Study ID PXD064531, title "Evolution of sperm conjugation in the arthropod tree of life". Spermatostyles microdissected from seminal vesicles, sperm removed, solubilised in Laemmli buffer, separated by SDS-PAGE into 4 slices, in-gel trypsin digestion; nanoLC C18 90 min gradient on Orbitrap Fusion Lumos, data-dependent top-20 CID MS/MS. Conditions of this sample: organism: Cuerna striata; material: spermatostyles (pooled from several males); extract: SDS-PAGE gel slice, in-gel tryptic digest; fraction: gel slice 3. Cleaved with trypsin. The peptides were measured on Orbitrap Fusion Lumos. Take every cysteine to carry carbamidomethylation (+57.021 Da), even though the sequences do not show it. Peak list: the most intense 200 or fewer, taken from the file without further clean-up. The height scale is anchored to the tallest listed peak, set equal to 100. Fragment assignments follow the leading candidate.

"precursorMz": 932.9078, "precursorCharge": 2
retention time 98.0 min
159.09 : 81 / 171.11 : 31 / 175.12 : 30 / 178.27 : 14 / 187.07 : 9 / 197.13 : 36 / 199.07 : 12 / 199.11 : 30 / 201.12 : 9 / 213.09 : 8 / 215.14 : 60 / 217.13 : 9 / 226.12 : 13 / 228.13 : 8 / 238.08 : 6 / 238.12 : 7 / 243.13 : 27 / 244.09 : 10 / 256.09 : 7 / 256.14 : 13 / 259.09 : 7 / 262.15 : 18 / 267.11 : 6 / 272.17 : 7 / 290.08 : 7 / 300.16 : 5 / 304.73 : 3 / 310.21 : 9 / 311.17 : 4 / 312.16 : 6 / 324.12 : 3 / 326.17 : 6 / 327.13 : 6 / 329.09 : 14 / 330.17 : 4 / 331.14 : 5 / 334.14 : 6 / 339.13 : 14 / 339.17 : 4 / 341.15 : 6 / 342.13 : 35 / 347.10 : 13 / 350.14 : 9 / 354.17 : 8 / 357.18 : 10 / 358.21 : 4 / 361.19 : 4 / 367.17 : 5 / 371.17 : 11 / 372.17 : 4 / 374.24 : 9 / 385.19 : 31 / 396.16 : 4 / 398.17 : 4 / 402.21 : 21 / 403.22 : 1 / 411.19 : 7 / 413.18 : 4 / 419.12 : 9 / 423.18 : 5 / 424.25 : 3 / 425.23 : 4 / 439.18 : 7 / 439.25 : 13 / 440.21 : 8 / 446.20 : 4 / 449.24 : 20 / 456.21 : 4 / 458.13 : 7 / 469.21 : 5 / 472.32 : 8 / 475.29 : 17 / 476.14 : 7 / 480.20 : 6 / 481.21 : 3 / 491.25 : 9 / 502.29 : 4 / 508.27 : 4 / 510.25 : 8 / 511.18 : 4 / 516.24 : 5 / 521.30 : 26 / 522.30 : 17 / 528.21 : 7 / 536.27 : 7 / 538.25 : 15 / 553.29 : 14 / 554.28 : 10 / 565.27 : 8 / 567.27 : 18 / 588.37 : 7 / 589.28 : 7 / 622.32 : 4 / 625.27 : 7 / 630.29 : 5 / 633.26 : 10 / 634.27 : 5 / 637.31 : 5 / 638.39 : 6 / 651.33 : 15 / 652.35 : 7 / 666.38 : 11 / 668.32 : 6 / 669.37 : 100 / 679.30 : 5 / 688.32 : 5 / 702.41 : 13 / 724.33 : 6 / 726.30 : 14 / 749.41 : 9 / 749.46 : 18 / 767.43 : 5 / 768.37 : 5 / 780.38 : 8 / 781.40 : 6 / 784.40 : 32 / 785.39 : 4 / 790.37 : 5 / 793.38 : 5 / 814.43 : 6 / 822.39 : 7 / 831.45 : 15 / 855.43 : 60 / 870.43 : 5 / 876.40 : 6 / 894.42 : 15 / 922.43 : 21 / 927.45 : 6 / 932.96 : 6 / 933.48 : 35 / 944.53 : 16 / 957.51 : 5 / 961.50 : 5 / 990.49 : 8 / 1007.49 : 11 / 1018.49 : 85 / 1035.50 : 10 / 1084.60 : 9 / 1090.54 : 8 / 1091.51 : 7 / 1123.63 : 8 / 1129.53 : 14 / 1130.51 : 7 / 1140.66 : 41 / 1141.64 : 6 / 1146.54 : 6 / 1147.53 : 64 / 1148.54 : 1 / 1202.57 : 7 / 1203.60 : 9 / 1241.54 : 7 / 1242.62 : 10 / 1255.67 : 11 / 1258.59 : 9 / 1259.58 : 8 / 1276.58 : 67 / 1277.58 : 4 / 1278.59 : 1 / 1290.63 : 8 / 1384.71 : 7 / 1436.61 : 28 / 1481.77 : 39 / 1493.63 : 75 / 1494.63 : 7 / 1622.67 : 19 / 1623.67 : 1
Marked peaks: 175.12 y1 +R | 262.15 y2 +S | 669.37 y5 +FFL | 784.40 y6 +D | 855.43 y7 +A | 1018.49 y8 +Y | 1147.53 y9 +E | 1276.58 y10 +E | 1436.61 y11 +C | 1493.63 y12 +G | 1622.67 y13 +E | 243.13 b2 +EL | 358.21 y3-17 | 652.35 y5-17 | 1129.53 y9-18 | 1130.51 y9-17 | 565.27 y9-18(2+) | 354.17 b3-18 | 411.19 b4-18 | 215.14 a2 | 329.09 EGC-18 internal | 334.14 ADF internal | 347.10 EGC internal | 419.12 CEE internal | 476.14 EGCE internal | 481.21 ADFF internal | 1148.54 y9+i | 1277.58 y10+i | 1278.59 y10+2i | 1494.63 y12+i | 1623.67 y13+i
Leading candidate: ELEGCEEYADFFLSR
Confidence: 99%
Modifications: only the fixed ones; Chemical formula: C82H117N19O29S; Calculated mass: 1863.7985 Da; Precursor mass error: +1.3 ppm; Explained intensity: 36%; Bond coverage: 11 of 14; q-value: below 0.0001; Source protein: CHK kinase-like domain-containing protein (g.34568, A0A1B6FKS0); Residues: 57-71; Residues whose order the peaks leave open: E1-L2, F11-L13